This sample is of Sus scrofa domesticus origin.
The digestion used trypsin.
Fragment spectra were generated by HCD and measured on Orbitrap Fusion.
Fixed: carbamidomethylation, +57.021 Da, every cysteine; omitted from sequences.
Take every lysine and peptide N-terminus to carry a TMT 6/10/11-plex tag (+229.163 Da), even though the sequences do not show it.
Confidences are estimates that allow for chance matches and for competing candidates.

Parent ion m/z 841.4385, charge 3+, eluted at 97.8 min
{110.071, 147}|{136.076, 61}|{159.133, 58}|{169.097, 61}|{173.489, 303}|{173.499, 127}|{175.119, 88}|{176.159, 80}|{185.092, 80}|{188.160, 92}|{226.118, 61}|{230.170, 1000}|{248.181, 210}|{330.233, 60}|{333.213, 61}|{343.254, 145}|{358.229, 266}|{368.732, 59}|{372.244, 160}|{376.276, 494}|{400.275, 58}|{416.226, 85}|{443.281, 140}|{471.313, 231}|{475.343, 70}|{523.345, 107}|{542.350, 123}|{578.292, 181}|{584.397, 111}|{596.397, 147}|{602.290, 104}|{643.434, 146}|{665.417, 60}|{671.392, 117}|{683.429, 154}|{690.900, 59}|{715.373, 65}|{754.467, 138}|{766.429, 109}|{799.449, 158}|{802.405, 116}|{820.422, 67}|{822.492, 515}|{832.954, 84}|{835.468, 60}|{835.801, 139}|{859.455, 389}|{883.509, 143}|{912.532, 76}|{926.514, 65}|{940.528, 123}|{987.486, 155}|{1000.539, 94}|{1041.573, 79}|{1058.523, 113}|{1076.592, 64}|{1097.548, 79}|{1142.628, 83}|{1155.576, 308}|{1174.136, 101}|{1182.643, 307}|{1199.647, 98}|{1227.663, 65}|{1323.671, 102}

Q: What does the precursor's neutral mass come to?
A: 2521.294 Da, i.e. (m/z − 1.00728) × 3.

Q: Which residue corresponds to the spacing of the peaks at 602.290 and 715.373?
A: The residue mass of leucine or isoleucine (L/I) is 113.084, which matches the gap of 113.083.

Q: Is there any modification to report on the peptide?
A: No modifications to list.

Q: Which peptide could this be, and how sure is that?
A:
  LGPVSAEGTTGPAPAGQSLGESGPR: near certain, 99%

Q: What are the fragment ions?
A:
| m/z | ion |
|---|---|
| 175.12 | y1 |
| 226.12 | internal GPA |
| 230.17 | tag ion |
| 343.25 | b1 |
| 400.28 | b2 |
| 416.23 | y4 |
| 578.29 | y12 2+ |
| 596.40 | b4 |
| 602.29 | y6 |
| 665.42 | b5-H2O |
| 683.43 | b5 |
| 715.37 | y7 |
| 754.47 | b6 |
| 802.41 | y8 |
| 883.51 | b7 |
| 912.53 | a8 |
| 940.53 | b8 |
| 987.49 | y10 |
| 1041.57 | b9 |
| 1058.52 | y11 |
| 1142.63 | b10 |
| 1155.58 | y12 |
| 1199.65 | b11 |
| 1323.67 | y14 |

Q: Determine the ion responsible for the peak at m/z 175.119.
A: That peak, m/z 175.119, is y1: the last residue (R), charge 1+.

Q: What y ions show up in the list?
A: y1, y4, y6, y7, y8, y10, y11, y12 and y14.

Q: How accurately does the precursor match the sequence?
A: The deviation from the calculated m/z of 841.4398 is -1.5 ppm.

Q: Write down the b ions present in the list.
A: b1, b2, b4, b5, b6, b7, b8, b9, b10 and b11.